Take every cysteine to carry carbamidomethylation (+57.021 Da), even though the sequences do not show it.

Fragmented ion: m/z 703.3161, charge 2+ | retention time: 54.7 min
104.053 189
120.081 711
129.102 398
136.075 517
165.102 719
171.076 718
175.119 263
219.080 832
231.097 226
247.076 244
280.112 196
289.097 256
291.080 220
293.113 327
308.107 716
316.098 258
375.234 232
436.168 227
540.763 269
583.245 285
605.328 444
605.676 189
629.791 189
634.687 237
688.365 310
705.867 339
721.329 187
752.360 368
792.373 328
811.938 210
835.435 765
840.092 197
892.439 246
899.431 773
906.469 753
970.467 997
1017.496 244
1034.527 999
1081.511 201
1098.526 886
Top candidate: FCQAFM[Oxidation]TELSR
Confidence in the match: confident
Competing matches: -
PTMs: oxidation on M6; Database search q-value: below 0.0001; From protein: glutamate dehydrogenase (NADP(+)) (TGME49_293180, A0A125YZM4); Location: 271-281; Measured neutral mass: 1404.618 Da
Peaks accounted for:
104.053,Imm-M
120.081,Imm-F
175.119,y1
280.112,a2
308.107,b2
375.234,y3
436.168,b3
540.763,y9-H2O^2+
605.328,y5
688.365,y6-CH4SO
752.360,y6
835.435,y7-CH4SO
899.431,y7
906.469,y8-CH4SO
970.467,y8
1034.527,y9-CH4SO
1098.526,y9

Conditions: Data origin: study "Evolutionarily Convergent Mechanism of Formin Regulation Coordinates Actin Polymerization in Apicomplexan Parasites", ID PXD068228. The sample material stems from Toxoplasma gondii ME49. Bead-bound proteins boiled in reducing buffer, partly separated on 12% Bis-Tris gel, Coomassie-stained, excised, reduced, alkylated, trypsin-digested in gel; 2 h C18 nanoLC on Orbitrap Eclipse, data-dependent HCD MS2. Sample conditions: strain: ME49; extract: in-gel tryptic digest. The peptides result from digestion with trypsin. The mass spectrometer used for acquisition was Orbitrap Eclipse.